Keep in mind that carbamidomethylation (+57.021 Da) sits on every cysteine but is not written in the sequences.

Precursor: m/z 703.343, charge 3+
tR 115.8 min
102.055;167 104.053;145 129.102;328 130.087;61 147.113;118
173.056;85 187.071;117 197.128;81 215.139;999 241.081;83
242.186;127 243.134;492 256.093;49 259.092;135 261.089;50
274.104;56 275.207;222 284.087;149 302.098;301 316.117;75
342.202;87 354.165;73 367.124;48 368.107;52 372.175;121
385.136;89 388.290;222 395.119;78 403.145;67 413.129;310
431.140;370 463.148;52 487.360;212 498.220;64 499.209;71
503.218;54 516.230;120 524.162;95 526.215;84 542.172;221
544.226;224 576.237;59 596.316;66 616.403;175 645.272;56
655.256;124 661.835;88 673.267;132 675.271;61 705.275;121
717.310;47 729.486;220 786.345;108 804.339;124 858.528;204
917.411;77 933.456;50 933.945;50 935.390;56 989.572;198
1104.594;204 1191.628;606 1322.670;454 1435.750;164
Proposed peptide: IEN(deam)GEELMSDMELEVLKK
Confidence in the match: strong, 95%
Not ruled out: nothing close
Calculated mass: 2107.0065 Da
Backbone bonds with an ion: 14 of 17
Source protein: DUF465 domain-containing protein (HCBAA847_2110, A0AAI8QHS5)
Position in protein: 36-53
Observed mass: 2107.007 Da
Ions assigned:
* 102.055 = imm. E
* 104.053 = imm. M
* 129.102 = y1-H2O
* 130.087 = y1-NH3
* 147.113 = y1
* 173.056 = internal N(deam)G
* 187.071 = internal GE
* 215.139 = a2
* 241.081 = internal EE-H2O
* 242.186 = internal LK
* 243.134 = b2
* 259.092 = internal EE
* 261.089 = internal ME
* 275.207 = y2
* 284.087 = internal EN(deam)G-H2O
* 302.098 = internal EN(deam)G
* 342.202 = internal LEV
* 354.165 = internal EEL-H2O
* 372.175 = internal EEL
* 388.290 = y3
* 431.140 = internal EN(deam)GE
* 463.148 = internal SDME
* 487.360 = y4
* 503.218 = internal EELM
* 516.230 = a5
* 526.215 = b5-H2O
* 544.226 = b5
* 596.316 = y10^2
* 616.403 = y5
* 645.272 = a6
* 655.256 = b6-H2O
* 661.835 = y11^2
* 673.267 = b6
* 729.486 = y6
* 786.345 = b7
* 858.528 = y7
* 989.572 = y8
* 1104.594 = y9
* 1191.628 = y10
* 1322.670 = y11
* 1435.750 = y12

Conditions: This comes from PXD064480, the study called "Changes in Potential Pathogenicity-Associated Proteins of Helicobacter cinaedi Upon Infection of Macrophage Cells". Organism: Helicobacter cinaedi CCUG 18818 = ATCC BAA-847. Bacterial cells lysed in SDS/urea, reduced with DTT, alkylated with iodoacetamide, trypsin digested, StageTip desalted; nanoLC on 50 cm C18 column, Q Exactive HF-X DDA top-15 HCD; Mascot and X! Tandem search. Conditions of this sample: strain: ATCC BAA-847. Protein cleavage by trypsin.